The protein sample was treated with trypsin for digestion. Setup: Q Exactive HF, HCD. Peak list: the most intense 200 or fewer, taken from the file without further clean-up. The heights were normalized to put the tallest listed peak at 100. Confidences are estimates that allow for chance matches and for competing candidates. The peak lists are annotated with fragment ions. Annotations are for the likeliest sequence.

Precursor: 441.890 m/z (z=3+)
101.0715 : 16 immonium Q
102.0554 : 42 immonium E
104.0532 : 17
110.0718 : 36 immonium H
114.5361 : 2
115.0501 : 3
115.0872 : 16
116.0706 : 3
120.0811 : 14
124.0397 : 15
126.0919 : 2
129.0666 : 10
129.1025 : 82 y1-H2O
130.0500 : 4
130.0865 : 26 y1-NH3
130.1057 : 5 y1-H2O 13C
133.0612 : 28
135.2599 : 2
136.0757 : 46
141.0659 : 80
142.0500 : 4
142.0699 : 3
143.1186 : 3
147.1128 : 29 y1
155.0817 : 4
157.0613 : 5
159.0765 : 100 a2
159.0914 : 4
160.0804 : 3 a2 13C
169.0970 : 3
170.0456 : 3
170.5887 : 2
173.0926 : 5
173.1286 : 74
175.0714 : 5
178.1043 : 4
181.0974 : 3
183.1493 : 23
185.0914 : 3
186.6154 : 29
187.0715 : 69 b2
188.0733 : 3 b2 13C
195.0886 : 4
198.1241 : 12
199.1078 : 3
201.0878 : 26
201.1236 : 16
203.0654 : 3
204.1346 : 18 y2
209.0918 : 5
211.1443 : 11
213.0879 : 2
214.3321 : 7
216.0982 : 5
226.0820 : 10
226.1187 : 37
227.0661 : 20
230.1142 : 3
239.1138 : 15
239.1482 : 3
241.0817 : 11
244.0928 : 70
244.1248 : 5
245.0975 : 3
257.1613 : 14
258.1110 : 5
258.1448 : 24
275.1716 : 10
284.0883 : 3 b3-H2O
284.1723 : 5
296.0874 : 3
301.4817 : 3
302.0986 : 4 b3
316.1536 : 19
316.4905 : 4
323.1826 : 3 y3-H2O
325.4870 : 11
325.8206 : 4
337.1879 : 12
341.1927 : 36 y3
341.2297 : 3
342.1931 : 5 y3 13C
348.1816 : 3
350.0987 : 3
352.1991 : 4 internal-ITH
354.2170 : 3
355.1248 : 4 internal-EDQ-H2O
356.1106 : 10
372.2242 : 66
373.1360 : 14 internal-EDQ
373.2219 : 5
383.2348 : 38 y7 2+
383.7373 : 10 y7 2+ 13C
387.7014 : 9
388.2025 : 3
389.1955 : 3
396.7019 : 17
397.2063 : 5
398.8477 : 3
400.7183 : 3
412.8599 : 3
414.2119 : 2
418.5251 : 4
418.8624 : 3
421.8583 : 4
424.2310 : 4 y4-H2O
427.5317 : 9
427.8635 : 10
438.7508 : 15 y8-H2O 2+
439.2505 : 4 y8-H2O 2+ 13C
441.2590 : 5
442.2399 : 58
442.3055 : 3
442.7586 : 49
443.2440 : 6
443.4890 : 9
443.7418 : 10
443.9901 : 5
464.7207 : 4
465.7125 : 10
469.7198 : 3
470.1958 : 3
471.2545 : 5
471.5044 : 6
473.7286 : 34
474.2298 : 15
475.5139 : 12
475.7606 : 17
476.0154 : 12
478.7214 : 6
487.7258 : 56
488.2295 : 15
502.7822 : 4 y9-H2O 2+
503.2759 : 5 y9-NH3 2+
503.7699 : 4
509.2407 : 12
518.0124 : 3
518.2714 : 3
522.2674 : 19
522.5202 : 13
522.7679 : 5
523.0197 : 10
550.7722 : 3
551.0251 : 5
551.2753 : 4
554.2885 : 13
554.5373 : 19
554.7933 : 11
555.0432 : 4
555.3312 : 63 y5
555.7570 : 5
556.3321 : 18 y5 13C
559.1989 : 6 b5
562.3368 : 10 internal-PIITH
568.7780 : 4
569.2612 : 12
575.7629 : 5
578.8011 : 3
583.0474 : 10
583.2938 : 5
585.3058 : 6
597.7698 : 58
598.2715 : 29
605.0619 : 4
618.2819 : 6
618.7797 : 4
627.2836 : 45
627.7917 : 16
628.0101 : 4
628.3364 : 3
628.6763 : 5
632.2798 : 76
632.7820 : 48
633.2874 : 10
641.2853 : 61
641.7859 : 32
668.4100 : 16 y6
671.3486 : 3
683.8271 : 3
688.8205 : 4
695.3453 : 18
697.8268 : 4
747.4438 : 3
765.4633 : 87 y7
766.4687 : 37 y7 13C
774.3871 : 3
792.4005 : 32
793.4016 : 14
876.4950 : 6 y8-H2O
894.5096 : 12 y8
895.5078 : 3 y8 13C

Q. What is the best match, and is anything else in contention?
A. GEDQEPIITHGK
Estimated confidence: 0.99

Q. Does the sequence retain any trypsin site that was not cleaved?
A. No.

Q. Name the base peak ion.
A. m/z 159.0765, ion a2, the first 2 residues (GE), charge 1+, minus CO.

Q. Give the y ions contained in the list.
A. y1, y2, y3, y5, y6, y7 and y8.

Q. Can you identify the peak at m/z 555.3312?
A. At m/z 555.3312: y5, corresponding to the last 5 residues (ITHGK), charge 1+.